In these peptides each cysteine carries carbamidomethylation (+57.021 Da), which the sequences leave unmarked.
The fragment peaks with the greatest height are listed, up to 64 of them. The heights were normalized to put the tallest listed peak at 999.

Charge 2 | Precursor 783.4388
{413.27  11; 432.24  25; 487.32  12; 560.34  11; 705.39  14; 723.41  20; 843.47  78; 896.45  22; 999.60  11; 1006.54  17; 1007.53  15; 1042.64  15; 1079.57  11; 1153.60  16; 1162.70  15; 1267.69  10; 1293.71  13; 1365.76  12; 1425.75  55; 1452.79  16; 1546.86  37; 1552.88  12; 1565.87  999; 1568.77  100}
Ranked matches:
* LSVLFYPWKPTSK (probable, 90%)
Formula: C78H116N16O18; Mass error: -1.5 ppm; Cleavages seen: 7 of 12; From protein: Beta-mannosidase (Manba, Q8K2I4); Position in protein: 851-863; Residues the ladder does not order: V3-L4, P7-W8, P10-K13
Annotation:
432.24 → y4
843.47 → y7
1153.60 → y9
1365.76 → y11
1452.79 → y12
413.27 → b4
560.34 → b5
723.41 → b6
1006.54 → b8
705.39 → b6-H2O
1565.87 → precursor

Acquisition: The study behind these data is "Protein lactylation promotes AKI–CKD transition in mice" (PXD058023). The sample is from Mus musculus. Sample details: material: kidney. Enzyme: trypsin. MS used: timsTOF Pro. Where isotope peaks gave a fragment's charge, it was converted to its singly charged m/z.